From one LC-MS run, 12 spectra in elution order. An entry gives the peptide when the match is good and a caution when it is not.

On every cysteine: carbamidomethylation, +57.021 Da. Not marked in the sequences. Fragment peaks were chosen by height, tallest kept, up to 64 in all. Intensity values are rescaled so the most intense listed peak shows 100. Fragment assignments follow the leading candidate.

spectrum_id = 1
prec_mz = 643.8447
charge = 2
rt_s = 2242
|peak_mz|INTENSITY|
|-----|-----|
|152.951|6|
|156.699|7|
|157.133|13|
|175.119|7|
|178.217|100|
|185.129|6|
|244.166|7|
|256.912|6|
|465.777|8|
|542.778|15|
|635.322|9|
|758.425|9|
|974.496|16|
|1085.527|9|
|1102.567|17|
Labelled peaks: y1 +R 175.119, y5 758.425, y7 +DT 974.496, y8 +Q 1102.567, b2 +AI 185.129, y8-NH3 1085.527, y8-H2O++ 542.778, a2 157.133, precursor-NH3++ 635.322
Candidates:
1. AIQDTNNLK[GG]R, probability 90%
PTMs: a diglycine remnant of ubiquitin on K9

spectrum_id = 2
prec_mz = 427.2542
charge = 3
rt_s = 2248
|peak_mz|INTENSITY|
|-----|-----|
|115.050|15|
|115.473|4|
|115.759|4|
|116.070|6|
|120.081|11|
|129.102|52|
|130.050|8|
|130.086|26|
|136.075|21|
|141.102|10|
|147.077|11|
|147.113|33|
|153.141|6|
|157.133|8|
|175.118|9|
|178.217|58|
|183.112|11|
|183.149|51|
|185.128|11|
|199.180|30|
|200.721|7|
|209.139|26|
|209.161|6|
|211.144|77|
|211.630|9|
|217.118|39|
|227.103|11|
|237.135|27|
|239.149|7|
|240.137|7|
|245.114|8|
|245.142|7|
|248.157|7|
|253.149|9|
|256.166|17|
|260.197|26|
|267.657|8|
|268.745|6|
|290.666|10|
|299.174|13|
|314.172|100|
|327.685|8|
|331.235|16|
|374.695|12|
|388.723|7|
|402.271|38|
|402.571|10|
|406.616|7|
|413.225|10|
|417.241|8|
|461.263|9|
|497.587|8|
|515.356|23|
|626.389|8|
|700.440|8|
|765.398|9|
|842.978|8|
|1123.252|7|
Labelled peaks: y1 +K 147.113, y2 +I 260.197, y3 +A 331.235, y4 +A 402.271, y5 +L 515.356, y7 +GQ 700.440, b2 +HV 237.135, b3++ +K[GG] 240.137, b4++ +T 290.666, b6 +GQ 765.398, y1-H2O 129.102, y1-NH3 130.086, y6-NH3 626.389, b3-H2O 461.263, b6-NH3++ 374.695, a2 209.139, int. LAA 256.166, int. GQL 299.174
Candidates:
1. HVK[GG]TGQLAAIK, probability 99%
PTMs: a diglycine remnant of ubiquitin on K3

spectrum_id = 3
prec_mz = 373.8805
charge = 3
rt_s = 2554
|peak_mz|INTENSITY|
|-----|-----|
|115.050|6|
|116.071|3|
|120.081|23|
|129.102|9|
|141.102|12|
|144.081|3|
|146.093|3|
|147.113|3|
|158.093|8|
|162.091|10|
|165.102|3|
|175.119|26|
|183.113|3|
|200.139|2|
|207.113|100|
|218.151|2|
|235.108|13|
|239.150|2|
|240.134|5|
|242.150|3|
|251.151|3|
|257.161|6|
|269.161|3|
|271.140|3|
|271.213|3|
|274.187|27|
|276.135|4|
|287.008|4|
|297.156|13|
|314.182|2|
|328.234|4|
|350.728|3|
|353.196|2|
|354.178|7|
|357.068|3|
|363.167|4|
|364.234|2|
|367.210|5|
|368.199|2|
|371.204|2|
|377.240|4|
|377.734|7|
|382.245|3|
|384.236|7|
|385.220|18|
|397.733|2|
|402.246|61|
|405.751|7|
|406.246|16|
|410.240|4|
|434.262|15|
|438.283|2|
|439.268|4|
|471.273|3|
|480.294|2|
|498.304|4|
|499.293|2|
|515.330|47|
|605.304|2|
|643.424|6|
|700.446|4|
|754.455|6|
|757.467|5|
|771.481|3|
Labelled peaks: y1 +R 175.119, y2 +V 274.187, y3 +Q 402.246, y4 +I 515.330, y5 +K[GG] 757.467, b2 +SF 235.108, b3 +Q 363.167, b4 +K[GG] 605.304, y1-NH3 158.093, y2-NH3 257.161, y3-H2O 384.236, y3-NH3 385.220, y4-NH3 498.304, a2 207.113, int. IQ 242.150, int. FQ 276.135, int. QK[GG] 371.204, Imm-F 120.081
Candidates:
1. SFQK[GG]IQVR, probability 99%
PTMs: a diglycine remnant of ubiquitin on K4

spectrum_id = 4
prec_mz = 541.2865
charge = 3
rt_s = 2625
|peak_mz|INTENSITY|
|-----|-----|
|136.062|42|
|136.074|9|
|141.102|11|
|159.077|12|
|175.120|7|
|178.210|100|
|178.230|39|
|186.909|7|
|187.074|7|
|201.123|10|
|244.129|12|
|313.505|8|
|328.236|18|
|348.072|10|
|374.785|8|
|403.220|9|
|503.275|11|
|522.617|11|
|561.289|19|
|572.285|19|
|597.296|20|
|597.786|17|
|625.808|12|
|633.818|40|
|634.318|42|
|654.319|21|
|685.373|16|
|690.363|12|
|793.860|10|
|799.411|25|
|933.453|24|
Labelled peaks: y1 +R 175.120, y4 +YAY 572.285, y5 +I 685.373, y6 +N 799.411, y11++ 633.818, y12++ +I 690.363, b7-H2O++ 403.220, a2 328.236, Imm-Y 136.074, y11++ isotope 634.318
Candidates:
1. K[GG]IASATHNIYAYR, probability 99%
PTMs: a diglycine remnant of ubiquitin on K1

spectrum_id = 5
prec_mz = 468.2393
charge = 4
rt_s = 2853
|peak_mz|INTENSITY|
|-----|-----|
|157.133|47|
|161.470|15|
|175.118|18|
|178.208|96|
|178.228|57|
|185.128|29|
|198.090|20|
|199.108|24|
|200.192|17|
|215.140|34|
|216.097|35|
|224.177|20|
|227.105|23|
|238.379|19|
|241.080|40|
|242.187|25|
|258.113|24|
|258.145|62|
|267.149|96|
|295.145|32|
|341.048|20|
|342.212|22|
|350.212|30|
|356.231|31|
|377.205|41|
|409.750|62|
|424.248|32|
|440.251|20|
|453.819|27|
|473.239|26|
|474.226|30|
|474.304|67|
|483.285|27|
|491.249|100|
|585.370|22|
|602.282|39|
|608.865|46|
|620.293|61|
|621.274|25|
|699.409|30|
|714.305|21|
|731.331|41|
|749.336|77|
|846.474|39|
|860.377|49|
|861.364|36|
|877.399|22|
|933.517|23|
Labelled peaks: y3 +TEK 377.205, y4 +N 491.249, y5 +E 620.293, y6 +E 749.336, y7 +Q 877.399, b2 +KI 242.187, b3 +N 356.231, b5 +TK[GG] 699.409, b5++ 350.212, b6 +F 846.474, y2-H2O 258.145, y4-H2O 473.239, y4-NH3 474.226, y5-H2O 602.282, y6-H2O 731.331, y7-NH3 860.377, b2-H2O 224.177, b4-NH3 440.251, int. NT-H2O 198.090, int. NT 216.097, int. FF-CO 267.149, int. FF 295.145
Candidates:
1. KINTK[GG]FFQEENTEK, probability 95%
2. K[GG]INTKFFQEENTEK, probability 5%
Same sequence; the site is what is uncertain.
PTMs: a diglycine remnant of ubiquitin on K5

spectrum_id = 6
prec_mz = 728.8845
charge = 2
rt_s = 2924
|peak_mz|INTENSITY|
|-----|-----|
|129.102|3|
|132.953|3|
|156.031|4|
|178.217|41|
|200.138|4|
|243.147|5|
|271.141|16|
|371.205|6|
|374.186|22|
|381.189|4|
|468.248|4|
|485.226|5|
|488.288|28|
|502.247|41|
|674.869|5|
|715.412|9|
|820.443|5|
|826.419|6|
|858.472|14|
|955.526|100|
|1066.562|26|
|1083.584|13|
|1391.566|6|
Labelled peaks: y4 488.288, y8 858.472, y9 +P 955.526, y10 +Q 1083.584, b2 +MK[GG] 374.186, b3 +Q 502.247, y1-H2O 129.102, y10-NH3 1066.562, int. K[GG]Q 371.205, int. PPATT 468.248
Candidates:
1. MK[GG]QPPATTPPFK, probability 90%
PTMs: a diglycine remnant of ubiquitin on K2

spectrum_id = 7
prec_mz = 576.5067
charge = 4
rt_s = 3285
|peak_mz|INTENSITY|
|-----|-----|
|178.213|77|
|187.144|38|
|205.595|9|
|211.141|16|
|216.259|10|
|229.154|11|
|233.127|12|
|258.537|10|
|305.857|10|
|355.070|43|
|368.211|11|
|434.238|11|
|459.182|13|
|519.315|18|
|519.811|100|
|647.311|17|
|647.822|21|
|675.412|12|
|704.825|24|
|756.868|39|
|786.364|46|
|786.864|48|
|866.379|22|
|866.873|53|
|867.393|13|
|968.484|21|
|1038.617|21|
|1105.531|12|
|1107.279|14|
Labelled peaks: y3 +TWK 434.238, y6 +YK[GG]E 968.484, y7 +H 1105.531, y9++ +ST 647.311, y10++ +D 704.825, y11++ +Y 786.364, y12++ +C 866.379, b5 459.182, y11++ isotope 786.864
Candidates:
1. NADGTICYDSTHYK[GG]ETWK, probability 90%
PTMs: a diglycine remnant of ubiquitin on K14

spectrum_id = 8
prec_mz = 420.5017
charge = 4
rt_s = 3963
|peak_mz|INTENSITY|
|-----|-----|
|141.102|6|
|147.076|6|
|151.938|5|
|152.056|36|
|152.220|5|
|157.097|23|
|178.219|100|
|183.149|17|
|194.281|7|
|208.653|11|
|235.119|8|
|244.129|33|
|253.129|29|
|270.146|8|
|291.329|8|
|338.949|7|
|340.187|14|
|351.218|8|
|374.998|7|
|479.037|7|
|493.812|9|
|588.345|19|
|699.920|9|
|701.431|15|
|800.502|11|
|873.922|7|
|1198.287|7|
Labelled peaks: y3++ +IKR 208.653, y5 +GD 588.345, y6 +L 701.431, y6++ 351.218, y7 +V 800.502, a2 157.097, int. PLE 340.187
Candidates:
1. SPPLEIK[GG]VLGDIKR, probability 90%
PTMs: a diglycine remnant of ubiquitin on K7

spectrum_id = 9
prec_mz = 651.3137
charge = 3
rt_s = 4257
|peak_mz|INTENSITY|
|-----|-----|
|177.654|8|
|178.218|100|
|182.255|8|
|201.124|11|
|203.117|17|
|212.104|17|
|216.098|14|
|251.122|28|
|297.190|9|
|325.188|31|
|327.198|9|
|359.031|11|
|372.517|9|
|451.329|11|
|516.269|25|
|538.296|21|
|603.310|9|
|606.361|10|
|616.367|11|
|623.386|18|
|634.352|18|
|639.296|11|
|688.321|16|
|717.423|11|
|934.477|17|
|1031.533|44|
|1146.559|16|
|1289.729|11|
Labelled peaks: y5 717.423, y7 +GC 934.477, y8 +P 1031.533, y8++ 516.269, y9 +D 1146.559, a2 251.122
Candidates:
1. FMADIDLDPGCTLNK[GG]K, probability 85%
2. other, probability 15%
PTMs: a diglycine remnant of ubiquitin on K15

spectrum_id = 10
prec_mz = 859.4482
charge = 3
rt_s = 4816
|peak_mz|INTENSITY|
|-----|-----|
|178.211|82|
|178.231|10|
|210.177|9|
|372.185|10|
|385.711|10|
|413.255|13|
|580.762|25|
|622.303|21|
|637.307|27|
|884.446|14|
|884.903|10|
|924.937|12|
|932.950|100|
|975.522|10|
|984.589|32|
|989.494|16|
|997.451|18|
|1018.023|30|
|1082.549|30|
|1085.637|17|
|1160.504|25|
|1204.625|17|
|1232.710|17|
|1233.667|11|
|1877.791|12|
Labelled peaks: y9 984.589, y10 +T 1085.637, y11 +F 1232.710, y18++ 1018.023, y19++ +E 1082.549, b3 +VAK[GG] 413.255
Candidates:
1. VAK[GG]ESGYNMIHFTPLQTLGLSR, probability 60%
2. other, probability 40%

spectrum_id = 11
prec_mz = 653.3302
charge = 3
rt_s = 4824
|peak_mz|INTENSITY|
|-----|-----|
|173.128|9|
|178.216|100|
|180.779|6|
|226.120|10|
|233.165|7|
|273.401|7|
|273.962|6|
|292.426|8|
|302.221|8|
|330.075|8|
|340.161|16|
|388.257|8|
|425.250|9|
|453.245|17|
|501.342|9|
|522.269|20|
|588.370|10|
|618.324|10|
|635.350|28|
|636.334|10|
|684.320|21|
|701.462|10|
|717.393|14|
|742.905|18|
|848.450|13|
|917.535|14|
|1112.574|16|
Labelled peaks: y3 +LQK 388.257, y4 +I 501.342, y5 +S 588.370, y6 +L 701.462, y8 +TD 917.535, y13-H2O++ 848.450
Candidates:
1. EDIK[GG]DYYTDLSILQK, probability 90%
PTMs: a diglycine remnant of ubiquitin on K4

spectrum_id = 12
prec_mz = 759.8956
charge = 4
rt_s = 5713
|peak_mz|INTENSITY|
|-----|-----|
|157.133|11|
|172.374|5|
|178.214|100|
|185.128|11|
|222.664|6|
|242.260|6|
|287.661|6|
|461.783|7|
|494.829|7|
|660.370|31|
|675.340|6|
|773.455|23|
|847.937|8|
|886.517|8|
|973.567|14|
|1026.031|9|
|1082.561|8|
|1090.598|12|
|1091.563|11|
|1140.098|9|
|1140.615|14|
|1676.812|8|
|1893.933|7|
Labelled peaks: y6 660.370, y7 +I 773.455, y9 +SI 973.567, y17++ 1026.031, y19++ +VE 1140.098, b2 +IA 185.128, a2 157.133
Candidates:
1. IATEDDLVEMQGYKDK[GG]LSIIGEVLSR, probability 30%
2. IATEDDLVEMQGYK[GG]DKLSIIGEVLSR, probability 25%
3. other, probability 45%
Same sequence; the site is what is uncertain.

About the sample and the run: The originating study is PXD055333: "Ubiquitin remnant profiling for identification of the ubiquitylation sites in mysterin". In terms of species, the sample is from Homo sapiens. Proteins were proteolysed with trypsin. Spectra from Orbitrap Fusion Lumos, fragmentation method HCD.